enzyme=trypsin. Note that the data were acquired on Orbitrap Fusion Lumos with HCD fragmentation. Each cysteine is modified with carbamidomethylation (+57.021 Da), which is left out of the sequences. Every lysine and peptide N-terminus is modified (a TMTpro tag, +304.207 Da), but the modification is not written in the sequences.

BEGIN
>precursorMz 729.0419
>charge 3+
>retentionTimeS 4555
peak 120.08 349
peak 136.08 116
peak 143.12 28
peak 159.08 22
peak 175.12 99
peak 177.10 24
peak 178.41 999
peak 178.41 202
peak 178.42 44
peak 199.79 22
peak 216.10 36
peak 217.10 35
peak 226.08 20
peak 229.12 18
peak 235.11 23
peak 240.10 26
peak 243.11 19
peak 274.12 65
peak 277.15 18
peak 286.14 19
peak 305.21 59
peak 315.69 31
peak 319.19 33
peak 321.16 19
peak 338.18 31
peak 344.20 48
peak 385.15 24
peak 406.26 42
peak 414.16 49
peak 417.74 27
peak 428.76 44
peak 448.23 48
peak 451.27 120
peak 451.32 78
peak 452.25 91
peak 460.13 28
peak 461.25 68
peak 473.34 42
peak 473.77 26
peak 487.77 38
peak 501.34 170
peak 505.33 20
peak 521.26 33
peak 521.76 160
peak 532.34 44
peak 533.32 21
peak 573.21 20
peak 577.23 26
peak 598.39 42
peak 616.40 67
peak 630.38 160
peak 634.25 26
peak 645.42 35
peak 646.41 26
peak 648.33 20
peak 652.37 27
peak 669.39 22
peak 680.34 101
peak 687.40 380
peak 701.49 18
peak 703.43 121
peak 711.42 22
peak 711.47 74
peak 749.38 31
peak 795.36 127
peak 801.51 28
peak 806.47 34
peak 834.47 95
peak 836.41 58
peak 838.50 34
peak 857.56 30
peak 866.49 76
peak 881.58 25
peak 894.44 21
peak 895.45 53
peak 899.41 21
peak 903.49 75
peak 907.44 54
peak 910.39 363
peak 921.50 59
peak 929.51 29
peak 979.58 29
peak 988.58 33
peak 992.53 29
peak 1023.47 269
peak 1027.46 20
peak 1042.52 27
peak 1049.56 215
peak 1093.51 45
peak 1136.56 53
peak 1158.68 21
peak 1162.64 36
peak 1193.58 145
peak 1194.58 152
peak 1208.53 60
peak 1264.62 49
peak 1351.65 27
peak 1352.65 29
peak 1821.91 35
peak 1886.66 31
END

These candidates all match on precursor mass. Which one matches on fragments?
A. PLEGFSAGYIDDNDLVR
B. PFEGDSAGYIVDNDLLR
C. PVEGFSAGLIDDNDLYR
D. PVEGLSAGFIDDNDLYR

C, sequence PVEGFSAGLIDDNDLYR. The number of matched b and y ions is 1 for A, 1 for B, 19 for C and 11 for D.

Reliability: confident, 99%
Marked peaks: 120.08 immonium F, 136.08 immonium Y, 159.08 int(SA), 175.12 y1, 216.10 int(SAG), 217.10 int(FS-18), 229.12 int(VE), 235.11 int(FS), 277.15 int(LY), 286.14 int(VEG), 305.21 tag ion, 321.16 y2-17, 338.18 y2, 451.27 y3, 460.13 int(DDND), 473.34 a2, 501.34 b2, 630.38 b3, 669.39 b4-18, 680.34 y5, 687.40 b4, 795.36 y6, 806.47 a5, 834.47 b5, 903.49 b6-18, 910.39 y7, 921.50 b6, 992.53 b7, 1023.47 y8, 1049.56 b8, 1136.56 y9, 1162.64 b9, 1193.58 y10, 1194.58 y10 13C, 1264.62 y11, 1351.65 y12, 1352.65 y12 13C